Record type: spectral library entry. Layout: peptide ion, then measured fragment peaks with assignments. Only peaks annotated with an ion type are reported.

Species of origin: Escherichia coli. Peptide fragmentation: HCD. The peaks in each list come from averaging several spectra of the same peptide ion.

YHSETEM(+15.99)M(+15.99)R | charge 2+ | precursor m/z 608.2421
* 110.072 : 21 "immonium H"
* 136.076 : 6 "immonium Y"
* 175.120 : 6 "y1"
* 225.099 : 5 "int(HS)"
* 273.135 : 26 "a2"
* 301.130 : 100 "b2"
* 370.152 : 4 "b3-H2O"
* 388.163 : 8 "b3"
* 494.712 : 24 "y8-CH4SO^2+"
* 517.707 : 8 "y8-H2O^2+"
* 526.714 : 22 "y8^2+"
* 576.245 : 17 "p-CH4SO^2+"
* 599.240 : 8 "p-H2O^2+"
* 635.283 : 5 "y5-CH4SO"
* 699.281 : 3 "y5"
* 764.326 : 7 "y6-CH4SO"
* 828.324 : 4 "y6"
* 851.359 : 45 "y7-CH4SO"
* 897.344 : 3 "y7-H2O"
* 915.357 : 25 "y7"
Confidence: very high, 99%

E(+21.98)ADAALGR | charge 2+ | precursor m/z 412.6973
* 112.087 : 34 "immonium R-NH3"
* 158.092 : 29 "y1-NH3"
* 175.119 : 100 "y1"
* 232.141 : 19 "y2"
* 338.096 : 17 "b3"
* 403.689 : 39 "p-H2O^2+"
* 404.186 : 18 "p-NH3^2+"
* 487.299 : 78 "y5"
* 673.363 : 25 "y7"
Confidence: very high, 99%

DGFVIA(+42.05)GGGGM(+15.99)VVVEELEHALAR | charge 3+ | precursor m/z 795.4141
* 175.119 : 7 "y1"
* 185.165 : 9 "int(VI-CO)"
* 213.160 : 5 "int(VI)"
* 292.129 : 7 "a3"
* 304.165 : 6 "int(GFV)"
* 320.124 : 100 "b3"
* 391.200 : 7 "a4"
* 419.193 : 45 "b4"
* 430.279 : 6 "y4"
* 532.277 : 8 "b5"
* 567.335 : 13 "y5"
* 696.380 : 7 "y6"
* 809.462 : 8 "y7"
* 938.503 : 9 "y8"
* 1067.549 : 21 "y9"
* 1166.617 : 70 "y10"
* 1265.686 : 20 "y11"
* 1364.755 : 5 "y12"
Confidence: very high, 99%

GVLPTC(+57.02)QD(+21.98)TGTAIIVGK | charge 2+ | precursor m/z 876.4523
* 101.071 : 12 "immonium Q"
* 129.102 : 81 "a2"
* 130.087 : 27 "y1-NH3"
* 147.113 : 49 "y1"
* 157.097 : 37 "b2"
* 186.124 : 22 "y2-H2O"
* 187.108 : 10 "y2-NH3"
* 204.134 : 100 "y2"
* 270.182 : 15 "b3"
* 303.203 : 50 "y3"
* 416.288 : 12 "y4"
* 741.866 : 18 "y14^2+"
* 893.380 : 14 "b8"
* 1195.538 : 19 "a12"
* 1223.536 : 39 "b12"
* 1284.624 : 11 "y12"
* 1308.624 : 38 "a13"
* 1336.620 : 30 "b13"
* 1385.669 : 11 "y13"
* 1421.709 : 33 "a14"
* 1449.706 : 11 "b14"
* 1482.723 : 43 "y14"
Confidence: very high, 99%